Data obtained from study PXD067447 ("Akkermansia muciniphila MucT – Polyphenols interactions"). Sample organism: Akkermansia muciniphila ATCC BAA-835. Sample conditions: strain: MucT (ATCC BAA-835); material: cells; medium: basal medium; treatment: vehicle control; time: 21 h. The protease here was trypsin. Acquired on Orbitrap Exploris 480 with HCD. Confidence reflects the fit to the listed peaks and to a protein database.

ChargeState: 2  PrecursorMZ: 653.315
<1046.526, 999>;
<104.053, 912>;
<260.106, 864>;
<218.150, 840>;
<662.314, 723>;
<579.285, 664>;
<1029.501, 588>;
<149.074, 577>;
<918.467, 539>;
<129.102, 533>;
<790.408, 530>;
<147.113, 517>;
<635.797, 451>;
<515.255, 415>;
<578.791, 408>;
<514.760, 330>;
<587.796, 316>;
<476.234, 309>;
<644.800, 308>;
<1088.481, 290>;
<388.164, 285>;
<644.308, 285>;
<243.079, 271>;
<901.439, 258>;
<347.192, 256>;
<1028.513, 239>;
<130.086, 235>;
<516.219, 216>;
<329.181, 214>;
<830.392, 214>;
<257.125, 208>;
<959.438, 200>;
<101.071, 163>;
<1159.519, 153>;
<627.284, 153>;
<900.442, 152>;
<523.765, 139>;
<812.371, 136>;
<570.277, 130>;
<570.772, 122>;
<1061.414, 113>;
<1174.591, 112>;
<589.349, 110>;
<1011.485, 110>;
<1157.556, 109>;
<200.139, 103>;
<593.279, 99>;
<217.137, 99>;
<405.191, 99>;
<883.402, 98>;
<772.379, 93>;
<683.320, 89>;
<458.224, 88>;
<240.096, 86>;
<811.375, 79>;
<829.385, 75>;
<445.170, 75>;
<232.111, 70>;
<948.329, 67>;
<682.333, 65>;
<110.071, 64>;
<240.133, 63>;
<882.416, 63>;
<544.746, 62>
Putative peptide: MQQQKWEEAK
Probability correct: 0.99
Modified residues: none
Calculated monoisotopic mass: 1304.6183 Da
Explained intensity: 80%
Bond coverage: 9 of 9
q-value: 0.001
Protein: Tetratricopeptide repeat protein (Amuc_1443, B2UKZ2)
Protein's organism: Akkermansia muciniphila
Neutral mass: 1304.615 Da
Ion assignments: 101.071 imm Q | 104.053 imm M | 129.102 y1-18 | 130.086 y1-17 | 147.113 y1 | 200.139 y2-18 | 218.150 y2 | 232.111 a2 | 243.079 b2-17 | 257.125 internal QQ | 260.106 b2 | 329.181 y3-18 | 347.192 y3 | 388.164 b3 | 445.170 internal WEE | 458.224 y4-18 | 476.234 y4 | 514.760 y8-18(2+) | 515.255 y8-17(2+) | 516.219 b4 | 523.765 y8(2+) | 544.746 b8(2+) | 578.791 y9-18(2+) | 579.285 y9-17(2+) | 587.796 y9(2+) | 644.800 p-17(2+) | 662.314 y5 | 790.408 y6 | 830.392 b6 | 901.439 y7-17 | 918.467 y7 | 959.438 b7 | 1028.513 y8-18 | 1029.501 y8-17 | 1046.526 y8 | 1088.481 b8 | 1157.556 y9-17 | 1159.519 b9 | 1174.591 y9